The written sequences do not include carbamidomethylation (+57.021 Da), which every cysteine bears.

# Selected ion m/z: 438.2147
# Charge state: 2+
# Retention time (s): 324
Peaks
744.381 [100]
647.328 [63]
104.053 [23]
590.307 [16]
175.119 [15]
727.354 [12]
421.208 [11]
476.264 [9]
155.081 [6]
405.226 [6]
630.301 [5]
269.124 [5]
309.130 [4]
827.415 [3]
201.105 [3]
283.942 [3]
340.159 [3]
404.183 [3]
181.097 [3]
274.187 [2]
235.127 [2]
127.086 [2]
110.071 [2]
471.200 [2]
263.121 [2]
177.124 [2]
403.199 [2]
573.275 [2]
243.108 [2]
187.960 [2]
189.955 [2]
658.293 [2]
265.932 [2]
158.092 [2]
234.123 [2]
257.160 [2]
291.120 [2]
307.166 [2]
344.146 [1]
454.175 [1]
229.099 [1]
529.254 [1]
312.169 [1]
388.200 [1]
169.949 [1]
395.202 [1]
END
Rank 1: MPGNAMVR (confident)
Mods: none
Calculated monoisotopic mass: 874.4153 Da
Share of listed intensity explained: 84%
Bond coverage: 7 of 7
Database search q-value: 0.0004
Order not fixed by the main ion series: none
Peak annotations: Imm-M (104.053), PG-CO internal (127.086), PG internal (155.081), y1-NH3 (158.092), y1 (175.119), a2 (201.105), b2 (229.099), GNA internal (243.108), y2-NH3 (257.160), PGN internal (269.124), y2 (274.187), PGNA internal (340.159), y3-NH3 (388.200), y3 (405.226), b5-NH3 (454.175), b5 (471.200), y4 (476.264), y5-NH3 (573.275), y5 (590.307), y6-NH3 (630.301), y6 (647.328), y7-NH3 (727.354), y7 (744.381)

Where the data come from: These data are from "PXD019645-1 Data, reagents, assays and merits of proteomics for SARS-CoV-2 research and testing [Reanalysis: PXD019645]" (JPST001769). Protease: trypsin. What were the spectra measured on? Orbitrap Fusion Lumos.